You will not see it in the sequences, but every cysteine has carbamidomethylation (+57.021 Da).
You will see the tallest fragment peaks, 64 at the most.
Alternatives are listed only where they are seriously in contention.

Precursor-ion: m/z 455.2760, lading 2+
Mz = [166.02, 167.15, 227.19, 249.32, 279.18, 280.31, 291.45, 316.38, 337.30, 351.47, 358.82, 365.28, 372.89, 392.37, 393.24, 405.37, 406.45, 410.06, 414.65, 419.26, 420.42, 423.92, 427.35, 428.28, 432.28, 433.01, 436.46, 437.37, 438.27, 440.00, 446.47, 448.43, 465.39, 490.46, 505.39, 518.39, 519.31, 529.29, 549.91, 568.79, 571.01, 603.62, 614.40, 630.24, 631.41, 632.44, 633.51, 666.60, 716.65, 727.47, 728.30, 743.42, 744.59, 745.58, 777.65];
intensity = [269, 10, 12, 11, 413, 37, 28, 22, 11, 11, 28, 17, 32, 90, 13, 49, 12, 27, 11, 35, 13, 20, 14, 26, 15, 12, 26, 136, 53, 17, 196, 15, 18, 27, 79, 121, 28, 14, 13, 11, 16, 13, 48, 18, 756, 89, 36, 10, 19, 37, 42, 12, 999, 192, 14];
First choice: LYQLLLF (99%)
PTMs: none; Molecular formula: C47H72N8O10; Intensity explained: 80%; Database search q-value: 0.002; Source protein: Amino acid transporter heavy chain SLC3A2 (Slc3a2, P10852); Location: 346-352; Species: Mus musculus; Termini: one end was not made by the enzyme
Peak assignments: 744.59 -> b6+, 631.41 -> b5+, 279.18 -> y2+, 166.02 -> y1+, 446.47 -> precursor-H2O++, 745.58 -> b6+ M+1, 518.39 -> b4+, 392.37 -> y3+, 632.44 -> b5+ M+1, 505.39 -> y4+, 405.37 -> b3+, 614.40 -> b5-NH3+, 727.47 -> b6-NH3+, 519.31 -> b4+ M+1, 490.46 -> a4+, 393.24 -> y3+ M+1, 406.45 -> b3+ M+1

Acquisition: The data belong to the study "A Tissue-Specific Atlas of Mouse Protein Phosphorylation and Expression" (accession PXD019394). In terms of species, the sample is from Mus musculus. Experimental condition: run type: fraction series; material: brain; extract: whole proteome, in-gel tryptic digest; fraction: 6. Protease used: trypsin. Measured on LTQ Orbitrap (CID). MS2 resolution: low (0.5 m/z tolerance).